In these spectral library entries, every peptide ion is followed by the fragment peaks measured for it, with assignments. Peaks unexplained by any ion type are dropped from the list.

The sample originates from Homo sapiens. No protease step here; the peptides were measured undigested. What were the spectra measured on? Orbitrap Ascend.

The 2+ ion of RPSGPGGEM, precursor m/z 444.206
(150.06, 26) "y1"
(159.08, 4) "GE-CO internal"
(185.09, 3) "PS internal"
(187.07, 6) "GE internal"
(254.16, 11) "b2"
(261.09, 13) "y2-H2O"
(296.15, 2) "b7-H2O++"
(341.15, 5) "PGGE internal"
(341.19, 3) "b3"
(360.68, 3) "b8-H2O++"
(369.68, 3) "b8++"
(398.22, 12) "b4"
(490.20, 3) "y5"
(495.27, 3) "b5"
(524.29, 6) "a6"
(552.29, 18) "b6"
(581.31, 11) "a7"
(609.31, 67) "b7"
(710.36, 38) "a8"
(738.35, 100) "b8"
Certainty: 99%

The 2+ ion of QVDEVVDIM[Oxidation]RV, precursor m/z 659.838
(200.14, 38) "a2"
(210.12, 9) "b2-H2O"
(228.13, 13) "b2"
(274.19, 8) "y2"
(325.15, 6) "b3-H2O"
(326.13, 22) "b3-NH3"
(344.15, 13) "VDE internal"
(421.22, 16) "y3"
(454.19, 8) "b4-H2O"
(455.18, 29) "b4-NH3"
(470.31, 12) "y4-CH4SO"
(472.20, 10) "b4"
(534.31, 24) "y4"
(553.26, 6) "b5-H2O"
(554.25, 12) "b5-NH3"
(585.33, 16) "y5-CH4SO"
(601.30, 6) "b10++"
(649.33, 68) "y5"
(684.40, 36) "y6-CH4SO"
(748.40, 100) "y6"
(767.36, 8) "b7-H2O"
(783.47, 18) "y7-CH4SO"
(847.47, 33) "y7"
(912.52, 11) "y8-CH4SO"
(976.51, 16) "y8"
(1027.54, 44) "y9-CH4SO"
(1091.54, 94) "y9"
(1190.61, 7) "y10"
Certainty: 99%

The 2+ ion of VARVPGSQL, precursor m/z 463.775
(132.10, 20) "y1"
(143.12, 12) "a2"
(197.13, 13) "VP internal"
(216.10, 5) "SQ internal"
(242.15, 11) "y2-H2O"
(243.13, 19) "y2-NH3"
(290.68, 10) "b6++"
(327.21, 24) "b3"
(334.20, 9) "b7++"
(389.22, 12) "b8-H2O++"
(398.29, 12) "a4"
(426.28, 35) "b4"
(501.27, 10) "y5"
(580.36, 42) "b6"
(639.39, 10) "a7"
(649.38, 56) "b7-H2O"
(667.39, 54) "b7"
(739.41, 11) "y7-NH3"
(756.44, 11) "y7"
(767.45, 30) "a8"
(778.42, 16) "b8-NH3"
(795.45, 100) "b8"
(810.45, 9) "y8-NH3"
(827.47, 11) "y8"
Certainty: 99%